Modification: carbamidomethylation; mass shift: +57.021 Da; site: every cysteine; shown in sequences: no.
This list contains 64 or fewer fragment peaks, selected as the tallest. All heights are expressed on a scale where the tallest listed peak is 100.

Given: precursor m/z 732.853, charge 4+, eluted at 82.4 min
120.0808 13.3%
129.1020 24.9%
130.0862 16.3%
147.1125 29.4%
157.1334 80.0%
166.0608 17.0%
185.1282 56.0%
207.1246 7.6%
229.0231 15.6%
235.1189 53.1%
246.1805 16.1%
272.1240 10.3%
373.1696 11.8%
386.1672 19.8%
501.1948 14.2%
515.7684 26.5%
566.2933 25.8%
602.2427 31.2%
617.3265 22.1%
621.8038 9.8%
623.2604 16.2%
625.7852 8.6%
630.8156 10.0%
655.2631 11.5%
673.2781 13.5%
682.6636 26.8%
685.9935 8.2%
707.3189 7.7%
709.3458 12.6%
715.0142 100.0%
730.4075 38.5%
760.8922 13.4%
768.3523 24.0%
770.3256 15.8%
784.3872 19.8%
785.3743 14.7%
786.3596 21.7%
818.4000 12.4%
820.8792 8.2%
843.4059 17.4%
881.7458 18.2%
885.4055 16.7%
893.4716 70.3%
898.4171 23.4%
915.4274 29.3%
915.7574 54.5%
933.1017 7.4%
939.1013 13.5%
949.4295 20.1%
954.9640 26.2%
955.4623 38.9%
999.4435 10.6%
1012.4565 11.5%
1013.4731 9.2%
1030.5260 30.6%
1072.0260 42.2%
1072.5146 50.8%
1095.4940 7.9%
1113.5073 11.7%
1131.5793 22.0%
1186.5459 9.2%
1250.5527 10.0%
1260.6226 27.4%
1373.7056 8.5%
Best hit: not identified
Precursor neutral mass: 2927.383 Da

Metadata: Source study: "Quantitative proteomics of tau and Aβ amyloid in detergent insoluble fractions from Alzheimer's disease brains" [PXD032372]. The sample was sourced from Homo sapiens. Sample details: material: frontal cortex; clinical group: Alzheimer's disease. Digestion: trypsin. Instrument and fragmentation method: Orbitrap Eclipse, HCD.